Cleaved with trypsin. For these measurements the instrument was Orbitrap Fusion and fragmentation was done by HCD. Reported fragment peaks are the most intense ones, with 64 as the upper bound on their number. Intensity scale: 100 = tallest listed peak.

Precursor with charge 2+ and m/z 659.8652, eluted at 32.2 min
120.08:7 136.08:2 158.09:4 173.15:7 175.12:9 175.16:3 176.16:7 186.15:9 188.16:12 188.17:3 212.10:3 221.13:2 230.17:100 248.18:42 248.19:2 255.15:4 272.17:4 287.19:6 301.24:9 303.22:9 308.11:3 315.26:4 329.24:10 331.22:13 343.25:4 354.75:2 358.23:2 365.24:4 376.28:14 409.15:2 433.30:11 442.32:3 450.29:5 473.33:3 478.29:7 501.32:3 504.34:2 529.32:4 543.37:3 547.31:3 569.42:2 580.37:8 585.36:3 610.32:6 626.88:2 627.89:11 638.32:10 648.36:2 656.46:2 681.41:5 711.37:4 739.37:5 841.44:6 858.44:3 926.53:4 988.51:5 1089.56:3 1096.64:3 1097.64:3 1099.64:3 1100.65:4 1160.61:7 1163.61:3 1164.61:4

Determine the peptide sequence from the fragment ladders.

The precursor appears at m/z 659.8652 with charge 2+; its neutral mass is 1317.716 Da.

In the y series, reading runs from the C-terminus and begins at water plus a proton (19.018):
y1 376.28: +357.26 = K(+229.16)
y2 433.30: +57.02 = G
y3 580.37: +147.07 = F
y4 681.41: +101.04 = T
y5 841.44: +160.03 = C(+57.02)
y6 988.51: +147.07 = F
Step from the final y ion to the whole peptide (MH+): 330.21 = T with the terminal +229.16

Beginning at a proton (1.007), read the b ions from the N-terminus:
b1 331.22: +330.21 = T with the terminal +229.16
b2 478.29: +147.07 = F
b3 638.32: +160.03 = C(+57.02)
b4 739.37: +101.05 = T
Mass difference, last b ion to MH+ minus H2O: 561.34 = an unresolved gap

Sequence matched: [TMT6plex]-TFC[Carbamidomethyl]TFGK[TMT6plex] (theoretical mass 1317.716 Da).

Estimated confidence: 99%
Peak labels: 120.08 (imm. F); 230.17 (whole tag); 303.22 (a1); 331.22 (b1); 376.28 (y1); 409.15 (internal FC[Carbamidomethyl]T); 433.30 (y2); 450.29 (a2); 478.29 (b2); 580.37 (y3); 610.32 (a3); 638.32 (b3); 681.41 (y4); 711.37 (a4); 739.37 (b4); 841.44 (y5); 988.51 (y6)